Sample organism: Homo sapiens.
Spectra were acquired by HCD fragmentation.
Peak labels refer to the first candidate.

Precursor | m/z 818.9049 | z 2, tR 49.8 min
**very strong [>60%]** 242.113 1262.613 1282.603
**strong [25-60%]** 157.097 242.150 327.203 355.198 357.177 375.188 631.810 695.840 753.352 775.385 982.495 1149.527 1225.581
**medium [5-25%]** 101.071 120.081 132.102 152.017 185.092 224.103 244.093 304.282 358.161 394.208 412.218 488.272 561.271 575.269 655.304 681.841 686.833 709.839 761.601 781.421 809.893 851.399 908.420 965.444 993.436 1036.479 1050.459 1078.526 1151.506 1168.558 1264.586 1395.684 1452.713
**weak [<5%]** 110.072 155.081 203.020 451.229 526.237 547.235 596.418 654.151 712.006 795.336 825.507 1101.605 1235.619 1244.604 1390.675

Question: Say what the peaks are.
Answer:
y(1) +L 132.102
y(3) +QD 375.188
y(4) +I 488.272
y(7) +HGV 781.421
y(10) +GGS 982.495
y(12) +GE 1168.558
y(13) +G 1225.581
y(14) +G 1282.603
y(15) +L 1395.684
y(16) +G 1452.713
y(17)^2 +P 775.385
b(2) +SP 185.092
b(3) +G 242.113
b(4) +L 355.198
b(5) +G 412.218
b(8) +GGE 655.304
b(12) 993.436
b(13) +G 1050.459
b(14) +V 1149.527
b(14)^2 575.269
b(15) +I 1262.613
b(15)^2 631.810
b(16) +Q 1390.675
b(16)^2 695.840
b(17)^2 +D 753.352
y(3)-H2O 357.177
y(3)-NH3 358.161
y(14)-H2O 1264.586
b(3)-H2O 224.103
b(5)-H2O 394.208
b(6)-H2O 451.229
b(15)-H2O 1244.604
b(16)-H2O^2 686.833
a(2) 157.097
a(4) 327.203
a(12) 965.444
p-H2O^2 809.893
internal PG 155.081
internal IQ 242.150
internal QD 244.093
imm Q 101.071
imm H 110.072

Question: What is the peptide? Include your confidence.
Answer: SPGLGGGEGGSHGVIQDL
Match confidence: almost certain
Competing matches: none close